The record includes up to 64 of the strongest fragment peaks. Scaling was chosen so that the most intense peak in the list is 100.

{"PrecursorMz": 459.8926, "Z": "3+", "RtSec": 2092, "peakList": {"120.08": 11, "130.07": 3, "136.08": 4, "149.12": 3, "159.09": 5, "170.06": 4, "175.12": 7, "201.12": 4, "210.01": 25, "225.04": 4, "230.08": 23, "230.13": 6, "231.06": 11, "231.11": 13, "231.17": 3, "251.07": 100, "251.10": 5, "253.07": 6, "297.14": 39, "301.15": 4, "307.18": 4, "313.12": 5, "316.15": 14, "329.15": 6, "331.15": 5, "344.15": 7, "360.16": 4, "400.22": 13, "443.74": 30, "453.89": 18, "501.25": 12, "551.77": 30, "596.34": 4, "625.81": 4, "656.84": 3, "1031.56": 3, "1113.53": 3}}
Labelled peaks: 175.12: y1 +R, 307.18: y5++, 443.74: y7++ +SW, 501.25: y8++ +D, 551.77: y9++ +T, 360.16: b3-NH3, 453.89: p-H2O+++, 120.08: immonium F, 159.09: immonium W
Suggested sequence: QFTDSWGRPQR (firm, 99%)
Modified residues: none
Chemical formula: C60H88N20O18
Calculated mass: 1376.6585 Da
Mass error: -1.9 ppm
Matched intensity: 27%
Bond coverage: 5 of 10
Source protein: glucan 1,4-alpha-glucosidase (AO090003000321, Q2ULP9)
Specificity: one end was not made by the enzyme
Order not shown by the fragments: Q1-F2, S5-W6, G7-Q10

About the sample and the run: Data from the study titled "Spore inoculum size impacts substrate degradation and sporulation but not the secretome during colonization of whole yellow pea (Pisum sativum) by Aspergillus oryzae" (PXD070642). Species listed for the study: Lathyrus oleraceus and Aspergillus oryzae RIB40. Digestion: trypsin. The measurements were made on Orbitrap Exploris 480.